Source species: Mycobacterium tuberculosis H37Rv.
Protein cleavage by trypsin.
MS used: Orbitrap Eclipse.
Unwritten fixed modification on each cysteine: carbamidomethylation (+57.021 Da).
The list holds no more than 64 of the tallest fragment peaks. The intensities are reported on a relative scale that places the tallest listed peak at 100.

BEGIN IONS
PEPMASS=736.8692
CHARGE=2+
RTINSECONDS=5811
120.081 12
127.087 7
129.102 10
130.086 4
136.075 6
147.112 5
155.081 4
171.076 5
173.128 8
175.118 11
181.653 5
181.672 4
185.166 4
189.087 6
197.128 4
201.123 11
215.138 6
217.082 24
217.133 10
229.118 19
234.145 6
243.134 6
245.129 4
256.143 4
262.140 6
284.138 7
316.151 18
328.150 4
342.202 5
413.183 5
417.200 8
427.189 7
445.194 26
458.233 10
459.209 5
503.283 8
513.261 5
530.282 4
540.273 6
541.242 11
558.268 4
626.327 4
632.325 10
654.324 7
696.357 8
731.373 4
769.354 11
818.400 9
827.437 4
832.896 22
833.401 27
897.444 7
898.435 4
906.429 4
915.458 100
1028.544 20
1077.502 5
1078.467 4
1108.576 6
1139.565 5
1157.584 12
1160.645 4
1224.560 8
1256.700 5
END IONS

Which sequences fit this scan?
TDVELPWEQLDK 0.99

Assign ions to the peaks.
  129.10 y1-18
  130.09 y1-17
  147.11 y1
  189.09 a2
  201.12 int VE-28
  215.14 int EL-28
  217.08 b2
  229.12 int VE
  243.13 int EL
  256.14 int PW-28
  262.14 y2
  284.14 int PW
  316.15 b3
  342.20 int VEL
  413.18 int PWE
  417.20 a4
  445.19 b4
  458.23 y7^2
  503.28 y4
  540.27 b5-18
  541.24 int PWEQ
  632.33 y5
  654.32 int PWEQL
  769.35 int PWEQLD
  818.40 y6
  897.44 y7-18
  898.44 y7-17
  915.46 y7
  1028.54 y8
  1139.57 y9-18
  1157.58 y9